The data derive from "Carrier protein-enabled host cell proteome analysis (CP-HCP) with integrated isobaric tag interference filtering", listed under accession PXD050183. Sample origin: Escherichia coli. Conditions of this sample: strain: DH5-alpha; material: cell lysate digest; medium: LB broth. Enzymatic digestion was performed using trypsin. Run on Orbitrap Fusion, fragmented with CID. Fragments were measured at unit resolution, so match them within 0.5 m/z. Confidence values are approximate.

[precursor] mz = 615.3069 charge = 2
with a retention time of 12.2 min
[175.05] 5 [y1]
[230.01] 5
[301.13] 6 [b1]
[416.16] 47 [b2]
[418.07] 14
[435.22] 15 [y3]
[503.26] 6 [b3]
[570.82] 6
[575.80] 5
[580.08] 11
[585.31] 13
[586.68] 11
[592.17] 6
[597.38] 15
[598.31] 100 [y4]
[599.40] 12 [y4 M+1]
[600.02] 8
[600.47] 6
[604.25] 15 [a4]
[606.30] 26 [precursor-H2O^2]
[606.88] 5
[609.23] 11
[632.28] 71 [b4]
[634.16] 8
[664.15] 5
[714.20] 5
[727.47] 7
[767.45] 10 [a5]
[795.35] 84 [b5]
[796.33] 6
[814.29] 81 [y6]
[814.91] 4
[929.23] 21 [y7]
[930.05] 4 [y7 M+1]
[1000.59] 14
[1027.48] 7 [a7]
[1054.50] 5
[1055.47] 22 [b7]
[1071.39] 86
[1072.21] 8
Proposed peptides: {"(+229.16)-ADSEYPYR": 0.99}
Molecular formula: C52[13C]4H81N12[15N]O18
Calculated mass: 1228.5927 Da
Precursor error: +5.3 ppm
Matched intensity: 67%
Backbone bonds with an ion: 6 of 7
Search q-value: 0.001
Organism: Escherichia coli
Peptide ends: one end was not made by the enzyme
Residues whose order the peaks leave open: P6-Y7